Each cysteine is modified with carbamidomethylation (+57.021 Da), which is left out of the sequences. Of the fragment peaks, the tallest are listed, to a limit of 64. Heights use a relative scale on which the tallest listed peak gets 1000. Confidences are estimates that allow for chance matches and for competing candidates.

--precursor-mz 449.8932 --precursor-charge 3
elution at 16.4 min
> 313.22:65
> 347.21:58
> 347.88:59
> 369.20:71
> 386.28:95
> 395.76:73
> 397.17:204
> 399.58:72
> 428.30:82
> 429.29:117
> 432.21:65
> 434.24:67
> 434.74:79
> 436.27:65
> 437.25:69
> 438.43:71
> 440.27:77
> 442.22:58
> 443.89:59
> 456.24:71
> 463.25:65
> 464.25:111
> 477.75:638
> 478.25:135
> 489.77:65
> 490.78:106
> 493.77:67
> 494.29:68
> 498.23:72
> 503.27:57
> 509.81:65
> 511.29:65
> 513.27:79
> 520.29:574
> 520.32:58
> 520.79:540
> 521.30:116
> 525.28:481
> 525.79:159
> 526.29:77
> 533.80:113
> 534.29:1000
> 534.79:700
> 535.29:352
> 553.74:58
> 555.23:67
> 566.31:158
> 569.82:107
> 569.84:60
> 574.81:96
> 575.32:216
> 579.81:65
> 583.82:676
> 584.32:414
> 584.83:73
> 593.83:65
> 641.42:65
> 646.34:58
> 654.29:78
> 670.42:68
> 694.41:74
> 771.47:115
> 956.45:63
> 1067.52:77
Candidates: {"GSDHTGVGRSIVY": 0.99}
Chemical formula: C57H90N18O20 | Calculated mass: 1346.6579 Da | Backbone bonds with an ion: 8 of 12 | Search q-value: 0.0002 | Taxon: Homo sapiens | Precursor neutral mass: 1346.658 Da
Interpreted peaks:
mz,ion
694.41,y6
397.17,b4
498.23,b5
555.23,b6
654.29,b7
434.24,b9²⁺
477.75,b10²⁺
1067.52,b11
534.29,b11²⁺
583.82,b12²⁺
463.25,y4-H2O
525.28,b11-H2O²⁺
574.81,b12-H2O²⁺

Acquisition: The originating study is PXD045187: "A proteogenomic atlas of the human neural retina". The biological material was derived from Homo sapiens. Sample conditions: material: neural retina; clinical group: healthy (no visual impairment). Digested with chymotrypsin. Instrument = timsTOF Pro 2. Fragments were measured at unit resolution, so match them within 0.5 m/z.